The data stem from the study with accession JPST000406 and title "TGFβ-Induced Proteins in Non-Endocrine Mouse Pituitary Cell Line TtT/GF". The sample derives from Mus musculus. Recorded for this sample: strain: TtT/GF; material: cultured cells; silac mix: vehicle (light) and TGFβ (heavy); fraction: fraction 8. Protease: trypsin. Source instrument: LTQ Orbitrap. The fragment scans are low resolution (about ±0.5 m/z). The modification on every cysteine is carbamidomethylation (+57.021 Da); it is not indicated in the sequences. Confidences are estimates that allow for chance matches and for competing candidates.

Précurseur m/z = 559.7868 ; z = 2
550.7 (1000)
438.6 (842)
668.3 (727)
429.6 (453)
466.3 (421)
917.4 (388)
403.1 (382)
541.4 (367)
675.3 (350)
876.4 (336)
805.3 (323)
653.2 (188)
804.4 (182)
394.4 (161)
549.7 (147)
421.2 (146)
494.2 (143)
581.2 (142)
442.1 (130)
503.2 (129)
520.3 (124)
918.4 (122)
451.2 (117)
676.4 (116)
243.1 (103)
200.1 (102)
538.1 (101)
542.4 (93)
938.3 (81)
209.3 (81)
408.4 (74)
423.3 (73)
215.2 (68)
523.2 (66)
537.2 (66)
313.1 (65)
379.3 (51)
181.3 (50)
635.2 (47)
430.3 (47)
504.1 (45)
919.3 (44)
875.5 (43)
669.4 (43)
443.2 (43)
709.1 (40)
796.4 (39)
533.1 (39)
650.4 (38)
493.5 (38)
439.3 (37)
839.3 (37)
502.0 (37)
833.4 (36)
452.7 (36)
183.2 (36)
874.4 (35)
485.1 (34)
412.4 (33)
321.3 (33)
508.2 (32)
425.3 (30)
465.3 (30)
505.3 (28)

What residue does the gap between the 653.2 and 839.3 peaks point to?
gap=186.1; residue=tryptophan (W); residue mass=186.1

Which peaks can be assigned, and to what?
[(466.3, "y3 +WVR[Label:13C(6)]"), (581.2, "y4 +D"), (668.3, "y5 +S"), (805.3, "y6 +H"), (403.1, "y6++"), (876.4, "y7 +A"), (438.6, "y7++"), (503.2, "y8++ +E"), (243.1, "b2 +LE"), (451.2, "b4 +AH"), (538.1, "b5 +S"), (653.2, "b6 +D"), (839.3, "b7 +W"), (938.3, "b8 +V"), (394.4, "y6-H2O++"), (494.2, "y8-H2O++"), (520.3, "b5-H2O"), (635.2, "b6-H2O"), (215.2, "a2"), (550.7, "precursor-H2O++"), (669.4, "y5 iso1")]

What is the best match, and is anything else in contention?
LEAHSDWVR[Label:13C(6)], probability 0.99

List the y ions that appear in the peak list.
y3, y4, y5, y6, y7 and y8.